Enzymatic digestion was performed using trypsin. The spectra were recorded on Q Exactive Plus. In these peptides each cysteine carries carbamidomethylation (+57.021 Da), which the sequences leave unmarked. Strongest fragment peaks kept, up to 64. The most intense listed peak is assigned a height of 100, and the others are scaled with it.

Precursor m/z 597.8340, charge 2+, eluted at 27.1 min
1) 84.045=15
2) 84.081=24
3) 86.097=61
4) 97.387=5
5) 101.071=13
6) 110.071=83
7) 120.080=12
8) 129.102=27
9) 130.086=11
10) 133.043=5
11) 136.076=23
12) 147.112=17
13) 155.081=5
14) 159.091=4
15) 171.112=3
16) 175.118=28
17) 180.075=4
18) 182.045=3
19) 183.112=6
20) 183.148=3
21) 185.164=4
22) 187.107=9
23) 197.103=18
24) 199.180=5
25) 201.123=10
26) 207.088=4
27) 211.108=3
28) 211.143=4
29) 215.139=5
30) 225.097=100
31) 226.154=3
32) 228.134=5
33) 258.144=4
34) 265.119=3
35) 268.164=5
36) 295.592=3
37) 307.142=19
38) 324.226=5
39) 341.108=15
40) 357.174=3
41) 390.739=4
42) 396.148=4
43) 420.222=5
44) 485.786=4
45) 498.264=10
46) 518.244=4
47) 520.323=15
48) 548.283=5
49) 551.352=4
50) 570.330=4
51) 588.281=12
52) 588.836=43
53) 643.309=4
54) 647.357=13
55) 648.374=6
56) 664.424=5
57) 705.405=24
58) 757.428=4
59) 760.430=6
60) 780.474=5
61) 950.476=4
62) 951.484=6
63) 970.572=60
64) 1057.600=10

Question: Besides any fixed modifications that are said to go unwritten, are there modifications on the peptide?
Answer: No, nothing to report.

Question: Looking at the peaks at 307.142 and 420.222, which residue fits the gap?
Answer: The step is 113.080; leucine or isoleucine (L/I) has residue mass 113.084 and matches it.

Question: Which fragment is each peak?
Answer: 147.112: y1 +K; 307.142: y2 +C; 420.222: y3 +L; 548.283: y4 +Q; 647.357: y5 +V; 760.430: y6 +I; 970.572: y8 +PL; 485.786: y8^2; 1057.600: y9 +S; 225.097: b2 +HS; 129.102: y1-H2O; 130.086: y1-NH3; 207.088: b2-H2O; 757.428: b7-H2O; 197.103: a2; 588.836: p-H2O^2; 183.148: PL-CO internal; 211.143: PL internal; 228.134: VQ internal; 324.226: PLI internal; 551.352: PLIVQ internal; 84.045: immonium Q-NH3; 84.081: immonium K-NH3; 86.097: immonium L/I; 101.071: immonium Q; 110.071: immonium H; 133.043: immonium C(cam)

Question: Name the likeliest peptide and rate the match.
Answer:
- HSPLIVQLCK | 99%

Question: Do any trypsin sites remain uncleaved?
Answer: Missed sites: 0.

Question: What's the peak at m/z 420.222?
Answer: Ion: y3. m/z: 420.222. Corresponds to the last 3 residues (LCK), charge 1+.

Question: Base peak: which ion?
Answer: That peak, m/z 225.097, is b2: the first 2 residues (HS), charge 1+.